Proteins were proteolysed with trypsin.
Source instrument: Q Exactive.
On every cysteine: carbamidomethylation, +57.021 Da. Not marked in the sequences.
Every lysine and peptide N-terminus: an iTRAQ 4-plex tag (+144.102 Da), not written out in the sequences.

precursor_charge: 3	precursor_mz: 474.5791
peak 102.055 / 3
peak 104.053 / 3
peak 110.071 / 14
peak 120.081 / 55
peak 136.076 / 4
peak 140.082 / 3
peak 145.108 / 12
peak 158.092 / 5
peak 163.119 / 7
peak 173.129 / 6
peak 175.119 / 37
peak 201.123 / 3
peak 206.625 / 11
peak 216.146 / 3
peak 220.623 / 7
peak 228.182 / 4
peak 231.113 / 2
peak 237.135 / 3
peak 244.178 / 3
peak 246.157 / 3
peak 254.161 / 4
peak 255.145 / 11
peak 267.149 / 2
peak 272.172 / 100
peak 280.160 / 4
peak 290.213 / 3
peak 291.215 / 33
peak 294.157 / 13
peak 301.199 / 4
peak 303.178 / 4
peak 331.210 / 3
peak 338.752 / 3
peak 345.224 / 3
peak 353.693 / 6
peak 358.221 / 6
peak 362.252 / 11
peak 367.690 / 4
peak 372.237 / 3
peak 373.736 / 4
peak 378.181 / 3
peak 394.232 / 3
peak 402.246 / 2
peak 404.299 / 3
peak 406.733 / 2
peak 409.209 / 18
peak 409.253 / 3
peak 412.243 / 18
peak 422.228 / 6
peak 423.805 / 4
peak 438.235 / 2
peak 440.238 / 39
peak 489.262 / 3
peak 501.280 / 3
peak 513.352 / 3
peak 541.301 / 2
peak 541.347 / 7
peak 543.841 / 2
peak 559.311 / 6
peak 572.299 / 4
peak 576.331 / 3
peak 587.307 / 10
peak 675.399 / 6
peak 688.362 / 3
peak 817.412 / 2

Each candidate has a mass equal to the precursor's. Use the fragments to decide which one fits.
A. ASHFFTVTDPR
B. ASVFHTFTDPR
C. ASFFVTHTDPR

Answer: A

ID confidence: 98%
Peak annotations: {"110.071": "Imm-H", "120.081": "Imm-F", "145.108": "intact tag", "158.092": "y1-NH3", "173.129": "int. TV-CO", "175.119": "y1", "201.123": "int. TV", "216.146": "b1", "220.623": "b3++", "254.161": "y2-H2O", "255.145": "y2-NH3", "272.172": "y2", "294.157": "b4++", "303.178": "b2", "367.690": "b5++", "409.209": "b6-H2O++", "412.243": "a3", "422.228": "b3-H2O", "440.238": "b3", "559.311": "a4", "587.307": "b4", "688.362": "y6", "817.412": "b6-H2O"}